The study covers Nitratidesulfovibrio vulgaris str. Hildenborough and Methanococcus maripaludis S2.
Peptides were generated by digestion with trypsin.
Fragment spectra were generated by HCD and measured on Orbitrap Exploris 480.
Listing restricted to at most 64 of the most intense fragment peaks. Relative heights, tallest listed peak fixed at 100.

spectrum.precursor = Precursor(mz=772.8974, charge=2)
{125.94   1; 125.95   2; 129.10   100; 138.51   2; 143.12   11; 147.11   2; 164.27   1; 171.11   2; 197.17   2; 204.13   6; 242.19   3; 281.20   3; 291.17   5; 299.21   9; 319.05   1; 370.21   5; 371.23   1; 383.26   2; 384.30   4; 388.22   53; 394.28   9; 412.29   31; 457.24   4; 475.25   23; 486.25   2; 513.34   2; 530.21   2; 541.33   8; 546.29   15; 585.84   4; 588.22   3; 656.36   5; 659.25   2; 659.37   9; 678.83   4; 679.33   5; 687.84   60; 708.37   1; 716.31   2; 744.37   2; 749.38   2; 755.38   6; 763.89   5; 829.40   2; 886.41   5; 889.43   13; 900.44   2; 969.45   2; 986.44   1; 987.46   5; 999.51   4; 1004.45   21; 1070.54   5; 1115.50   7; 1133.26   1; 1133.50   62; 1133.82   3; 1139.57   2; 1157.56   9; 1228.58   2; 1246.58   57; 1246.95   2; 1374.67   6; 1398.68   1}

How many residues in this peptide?
Residues: 15.

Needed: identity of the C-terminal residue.
It is lysine (K).

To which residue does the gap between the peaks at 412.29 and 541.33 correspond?
Delta = 129.04; match: glutamate (E) (residue mass 129.04).

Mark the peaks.
y1 147.11 | y2 204.13 | y3 291.17 | y4 388.22 | y5 475.25 | y6 546.29 | y7 659.37 | y9 889.43 | y10 1004.45 | y11 1133.50 | y12 1246.58 | y13 1374.67 | y13++ 687.84 | y14++ 744.37 | b2 171.11 | b3 299.21 | b4 412.29 | b5 541.33 | b6 656.36 | b8 886.41 | b9 999.51 | b10 1070.54 | b11 1157.56 | b14 1398.68 | y1-H2O 129.10 | y4-H2O 370.21 | y5-H2O 457.24 | y10-H2O 986.44 | y11-H2O 1115.50 | y12-H2O 1228.58 | y13-H2O++ 678.83 | y13-NH3++ 679.33 | b3-H2O 281.20 | b4-H2O 394.28 | b11-H2O 1139.57 | a2 143.12 | a4 384.30 | a5 513.34 | precursor-H2O++ 763.89 | internal IK 242.19 | internal KIE 371.23

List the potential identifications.
1) GIKIEDDDIASPSGK | near certain, 99%

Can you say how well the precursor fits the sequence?
We calculate m/z 772.8938, so the error is +4.7 ppm.

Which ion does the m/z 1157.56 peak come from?
m/z 1157.56, ion b11, the first 11 residues (GIKIEDDDIAS), charge 1+.